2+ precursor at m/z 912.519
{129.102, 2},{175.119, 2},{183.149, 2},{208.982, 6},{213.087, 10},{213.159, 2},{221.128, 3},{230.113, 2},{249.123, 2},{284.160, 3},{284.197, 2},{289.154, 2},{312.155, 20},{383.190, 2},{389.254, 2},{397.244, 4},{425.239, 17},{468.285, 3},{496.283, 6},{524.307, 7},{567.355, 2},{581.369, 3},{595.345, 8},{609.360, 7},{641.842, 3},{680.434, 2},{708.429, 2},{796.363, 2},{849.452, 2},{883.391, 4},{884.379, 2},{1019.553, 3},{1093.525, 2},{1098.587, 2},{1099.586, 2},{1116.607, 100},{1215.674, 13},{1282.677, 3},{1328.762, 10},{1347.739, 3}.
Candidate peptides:
  ALPDVLVPGLMSIETLR: 0.90
Chemical formula: C82H142N20O24S
Monoisotopic mass: 1823.0227 Da
Intensity explained: 79%
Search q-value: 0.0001
From protein: Glutamate/leucine/phenylalanine/valine dehydrogenase family protein (TGGT1_249390, S7W941)
Position in protein: 1134-1150
Measured neutral mass: 1823.023 Da
Residues the ladder does not order: A1-V5, G9-L10, M11-E14, T15-L16
Peak assignments: 175.12 is y1 | 389.25 is y3 | 849.45 is y7 | 1019.55 is y9 | 1116.61 is y10 | 1215.67 is y11 | 1328.76 is y12 | 496.28 is b5 | 609.36 is b6 | 708.43 is b7 | 1098.59 is y10-H2O | 1099.59 is y10-NH3 | 468.29 is a5 | 581.37 is a6 | 680.43 is a7 | 213.09 is int(PD) | 213.16 is int(VL) | 312.16 is int(PDV) | 425.24 is int(LPDV) | 524.31 is int(PDVLV)

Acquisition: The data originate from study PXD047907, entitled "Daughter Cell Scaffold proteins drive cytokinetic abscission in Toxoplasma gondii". The origin of the sample is Toxoplasma gondii GT1. Enzyme used for proteolysis: trypsin. These spectra were measured on Q Exactive.